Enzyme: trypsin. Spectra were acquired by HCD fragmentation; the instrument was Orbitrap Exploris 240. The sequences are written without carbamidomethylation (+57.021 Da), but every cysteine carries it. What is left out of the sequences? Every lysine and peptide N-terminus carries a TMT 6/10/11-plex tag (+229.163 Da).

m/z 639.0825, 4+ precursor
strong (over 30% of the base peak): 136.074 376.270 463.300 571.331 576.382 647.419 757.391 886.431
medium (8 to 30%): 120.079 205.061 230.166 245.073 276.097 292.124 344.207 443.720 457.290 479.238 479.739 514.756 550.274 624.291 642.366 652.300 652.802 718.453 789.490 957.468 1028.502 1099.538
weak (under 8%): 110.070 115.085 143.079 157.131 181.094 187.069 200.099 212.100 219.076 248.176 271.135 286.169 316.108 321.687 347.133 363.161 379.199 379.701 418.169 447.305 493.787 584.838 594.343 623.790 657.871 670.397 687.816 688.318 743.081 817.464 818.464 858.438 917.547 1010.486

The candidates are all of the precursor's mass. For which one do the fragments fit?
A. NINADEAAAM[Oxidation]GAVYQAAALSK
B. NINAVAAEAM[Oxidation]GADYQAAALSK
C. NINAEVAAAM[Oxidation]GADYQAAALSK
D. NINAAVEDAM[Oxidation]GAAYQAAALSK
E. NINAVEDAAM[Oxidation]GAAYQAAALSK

Choice A, NINADEAAAM[Oxidation]GAVYQAAALSK.

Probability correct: 0.99
Assigned peaks: internal AA-CO 115.085; Y immonium 136.074; internal AA 143.079; internal AD 187.069; internal QA 200.099; internal M[Oxidation]G 205.061; internal AM[Oxidation] 219.076; cleaved tag 230.166; internal DE 245.073; internal QAA 271.135; internal AM[Oxidation]G 276.097; internal YQ 292.124; internal ADE 316.108; b1 344.207; internal AAM[Oxidation]G 347.133; internal YQA 363.161; y1 376.270; b2 457.290; y2 463.300; b3 571.331; y3 576.382; b4 642.366; y4 647.419; y5 718.453; b5 757.391; y6 789.490; a6 858.438; b6 886.431; y7 917.547; b7 957.468; b8-H2O 1010.486; b8 1028.502; b9 1099.538